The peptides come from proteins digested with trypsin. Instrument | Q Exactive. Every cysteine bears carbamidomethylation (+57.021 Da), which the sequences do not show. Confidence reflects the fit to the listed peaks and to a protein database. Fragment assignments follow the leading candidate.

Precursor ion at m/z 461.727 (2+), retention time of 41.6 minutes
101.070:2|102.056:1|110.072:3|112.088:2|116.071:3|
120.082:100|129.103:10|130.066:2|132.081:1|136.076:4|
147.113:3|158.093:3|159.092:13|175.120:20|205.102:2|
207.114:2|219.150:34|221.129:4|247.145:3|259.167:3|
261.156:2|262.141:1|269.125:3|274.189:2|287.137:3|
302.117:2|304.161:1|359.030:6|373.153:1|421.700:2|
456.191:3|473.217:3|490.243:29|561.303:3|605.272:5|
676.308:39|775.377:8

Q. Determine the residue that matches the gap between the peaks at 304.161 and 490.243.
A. gap=186.082; residue=tryptophan (W); residue mass=186.079

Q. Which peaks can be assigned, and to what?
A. 102.056 -> imm E, 112.088 -> imm R-NH3, 120.082 -> imm F, 158.093 -> y1-NH3, 159.092 -> imm W, 175.120 -> y1, 219.150 -> a2, 247.145 -> b2, 287.137 -> y2-NH3, 302.117 -> int. DW, 304.161 -> y2, 373.153 -> int. ADW, 473.217 -> y3-NH3, 490.243 -> y3, 605.272 -> y4, 676.308 -> y5, 775.377 -> y6

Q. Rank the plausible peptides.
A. {"FVADWER": 0.99}

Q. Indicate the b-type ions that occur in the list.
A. b2.

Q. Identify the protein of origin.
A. NADPH-dependent glutamate synthase (sudA, A0A0B7GTF1, Treponema phagedenis), residues 156 to 162; the same sequence is also encoded elsewhere (other genes: 4).

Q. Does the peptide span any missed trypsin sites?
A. Zero.